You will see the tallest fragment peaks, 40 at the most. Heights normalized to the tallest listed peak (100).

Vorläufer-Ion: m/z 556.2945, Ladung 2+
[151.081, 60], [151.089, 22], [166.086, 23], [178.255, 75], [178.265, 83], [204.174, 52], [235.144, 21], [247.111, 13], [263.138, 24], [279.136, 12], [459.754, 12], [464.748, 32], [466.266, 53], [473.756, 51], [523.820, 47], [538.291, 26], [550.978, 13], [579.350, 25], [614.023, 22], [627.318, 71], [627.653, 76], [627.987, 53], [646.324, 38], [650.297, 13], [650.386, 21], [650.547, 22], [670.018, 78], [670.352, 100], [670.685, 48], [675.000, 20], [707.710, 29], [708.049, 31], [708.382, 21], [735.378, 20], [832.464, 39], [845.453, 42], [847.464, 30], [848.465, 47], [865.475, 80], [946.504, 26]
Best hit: VM[Oxidation]SQALKATF
Reliability: 99%
Could also be: -
Intensity explained: 28%; Bond coverage: 6 of 9; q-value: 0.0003; Taxon: Homo sapiens
Ions assigned:
166.086	y(1)
247.111	b(2)
464.748	b(9)-H2O++
466.266	y(4)
473.756	b(9)++
579.350	y(5)
646.324	b(6)
650.386	y(6)
845.453	b(8)
847.464	y(8)-H2O
865.475	y(8)
946.504	b(9)

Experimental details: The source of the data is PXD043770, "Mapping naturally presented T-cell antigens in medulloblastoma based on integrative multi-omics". The biological material was derived from Homo sapiens. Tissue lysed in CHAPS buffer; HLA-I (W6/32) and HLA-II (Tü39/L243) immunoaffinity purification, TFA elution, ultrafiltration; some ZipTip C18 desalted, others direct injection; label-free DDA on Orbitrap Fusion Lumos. Experimental condition: material: brain tumor tissue; clinical group: medulloblastoma; extract: HLA class I immunoprecipitation (W6/32). Protease treatment was omitted before the peptides were measured. Peptides were fragmented with CID and the spectra were recorded on Orbitrap Fusion Lumos.